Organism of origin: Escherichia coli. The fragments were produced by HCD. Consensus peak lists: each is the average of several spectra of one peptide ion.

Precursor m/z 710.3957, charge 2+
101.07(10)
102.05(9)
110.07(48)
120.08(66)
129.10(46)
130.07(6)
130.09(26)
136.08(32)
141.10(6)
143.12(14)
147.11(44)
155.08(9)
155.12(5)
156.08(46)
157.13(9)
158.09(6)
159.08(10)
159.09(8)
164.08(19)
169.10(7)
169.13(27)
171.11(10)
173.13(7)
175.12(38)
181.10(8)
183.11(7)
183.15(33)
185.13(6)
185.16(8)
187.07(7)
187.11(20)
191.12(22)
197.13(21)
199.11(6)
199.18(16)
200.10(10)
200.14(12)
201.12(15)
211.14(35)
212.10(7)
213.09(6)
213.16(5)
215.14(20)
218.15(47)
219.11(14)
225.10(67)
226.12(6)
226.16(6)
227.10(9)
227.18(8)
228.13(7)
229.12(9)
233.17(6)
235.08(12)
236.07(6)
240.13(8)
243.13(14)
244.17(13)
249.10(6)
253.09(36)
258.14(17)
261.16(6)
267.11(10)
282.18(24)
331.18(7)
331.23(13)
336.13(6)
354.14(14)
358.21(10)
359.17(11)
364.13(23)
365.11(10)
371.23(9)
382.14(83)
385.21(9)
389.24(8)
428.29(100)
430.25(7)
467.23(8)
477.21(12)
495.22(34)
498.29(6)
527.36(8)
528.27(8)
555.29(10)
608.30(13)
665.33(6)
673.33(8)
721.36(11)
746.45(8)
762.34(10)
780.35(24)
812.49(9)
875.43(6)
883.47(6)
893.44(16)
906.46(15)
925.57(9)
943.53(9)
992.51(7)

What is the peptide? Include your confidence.
1. N(deam)HEIIGDIVPLAK (0.99)

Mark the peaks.
102.05 imm(E); 110.07 imm(H); 129.10 y1-H2O; 130.09 y1-NH3; 143.12 internal IG-CO; 147.11 y1; 157.13 internal LA-CO; 169.13 internal VP-CO; 171.11 internal IG; 183.15 internal PL-CO; 185.13 internal LA; 185.16 internal IV-CO; 197.13 internal VP; 199.18 internal II-CO; 200.14 y2-H2O; 201.12 y2-NH3; 211.14 internal PL; 213.16 internal IV; 215.14 internal EI-CO; 218.15 y2; 225.10 a2; 227.18 internal II; 229.12 internal DI; 235.08 b2-H2O; 236.07 b2-NH3; 243.13 internal EI; 249.10 internal HE-H2O; 253.09 b2; 267.11 internal HE; 282.18 internal PLA; 331.23 y3; 354.14 a3; 364.13 b3-H2O; 365.11 b3-NH3; 382.14 b3; 385.21 internal GDIV; 428.29 y4; 467.23 a4; 477.21 b4-H2O; 495.22 b4; 527.36 y5; 608.30 b5; 665.33 b6; 762.34 b7-H2O; 780.35 b7; 812.49 y8; 875.43 b8-H2O; 893.44 b8; 925.57 y9; 992.51 b9

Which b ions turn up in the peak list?
b2, b3, b4, b5, b6, b7, b8 and b9.

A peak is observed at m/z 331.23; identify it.
The annotation at m/z 331.23 is y3, which stands for the last 3 residues (LAK), charge 1+.

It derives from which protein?
Imidazole glycerol phosphate synthase subunit HisF (hisF, P60664), residues 25 to 37.